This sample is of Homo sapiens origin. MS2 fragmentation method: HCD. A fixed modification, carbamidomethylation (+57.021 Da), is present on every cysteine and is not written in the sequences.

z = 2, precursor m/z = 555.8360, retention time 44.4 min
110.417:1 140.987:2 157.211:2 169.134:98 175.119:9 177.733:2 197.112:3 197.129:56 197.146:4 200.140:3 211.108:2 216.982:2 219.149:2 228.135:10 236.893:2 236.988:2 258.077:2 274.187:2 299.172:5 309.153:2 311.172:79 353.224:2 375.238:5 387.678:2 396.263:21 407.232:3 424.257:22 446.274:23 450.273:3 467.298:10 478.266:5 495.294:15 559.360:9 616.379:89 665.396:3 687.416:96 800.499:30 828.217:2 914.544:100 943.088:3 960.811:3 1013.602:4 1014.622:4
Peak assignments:
175.119: y1
274.187: y2
375.238: y3
446.274: y4
559.360: y5
616.379: y6
687.416: y7
800.499: y8
914.544: y9
1013.602: y10
197.129: b2
311.172: b3
424.257: b4
495.294: b5
665.396: b7
407.232: b4-NH3
478.266: b5-NH3
169.134: a2
396.263: a4
467.298: a5
200.140: int. NL-CO
228.135: int. NL
299.172: int. NLA
Hits:
#1 PVNLAGLATVR (confidence 0.99)
Mods: none
Calculated mass: 1109.6557 Da
Precursor mass error: +1.6 ppm
Explained intensity: 94%
Cleavages seen: 10 of 10
Protein match: Disabled homolog 2-interacting protein (DAB2IP, Q5VWQ8)
Precursor neutral mass: 1109.657 Da